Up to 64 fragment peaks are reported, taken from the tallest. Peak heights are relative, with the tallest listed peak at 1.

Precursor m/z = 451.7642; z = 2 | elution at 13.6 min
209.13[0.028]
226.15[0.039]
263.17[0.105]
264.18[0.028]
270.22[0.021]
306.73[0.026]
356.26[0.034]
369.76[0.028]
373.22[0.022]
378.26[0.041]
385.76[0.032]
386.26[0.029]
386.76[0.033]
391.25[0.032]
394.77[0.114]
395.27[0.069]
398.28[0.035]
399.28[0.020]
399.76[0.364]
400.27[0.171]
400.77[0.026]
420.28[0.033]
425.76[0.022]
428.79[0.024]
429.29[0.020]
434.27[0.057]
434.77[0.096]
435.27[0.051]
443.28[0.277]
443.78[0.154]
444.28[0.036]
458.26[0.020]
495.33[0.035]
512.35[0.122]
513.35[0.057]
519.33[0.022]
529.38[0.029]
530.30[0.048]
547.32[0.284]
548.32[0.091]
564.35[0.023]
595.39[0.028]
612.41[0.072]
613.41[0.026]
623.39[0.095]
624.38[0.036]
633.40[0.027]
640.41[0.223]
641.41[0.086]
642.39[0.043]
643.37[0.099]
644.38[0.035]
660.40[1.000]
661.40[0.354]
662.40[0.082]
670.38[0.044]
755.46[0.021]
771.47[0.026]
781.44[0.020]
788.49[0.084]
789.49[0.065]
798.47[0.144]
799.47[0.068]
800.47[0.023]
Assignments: 263.17 is y2; 391.25 is y3; 547.32 is y4; 660.40 is y5; 788.49 is y6; 394.77 is y6++; 356.26 is b3; 512.35 is b4; 640.41 is b5; 373.22 is y3-H2O; 530.30 is y4-NH3; 643.37 is y5-NH3; 771.47 is y6-NH3; 226.15 is b2-NH3; 495.33 is b4-NH3; 623.39 is b5-NH3; 612.41 is a5; 548.32 is y4 13C; 624.38 is b5-NH3 13C; 641.41 is b5 13C; 644.38 is y5-NH3 13C; 661.40 is y5 13C
Peptide call: NKLRQPF
Confidence in the match: 55%
Close rivals: NQLRKML (40%)
Precursor neutral mass: 901.514 Da

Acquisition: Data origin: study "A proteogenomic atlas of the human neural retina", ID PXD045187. The sample was obtained from Homo sapiens. Experimental condition: material: neural retina; clinical group: healthy (no visual impairment). Protease: chymotrypsin. The peptides were measured on timsTOF Pro 2. Fragments were measured at unit resolution, so match them within 0.5 m/z.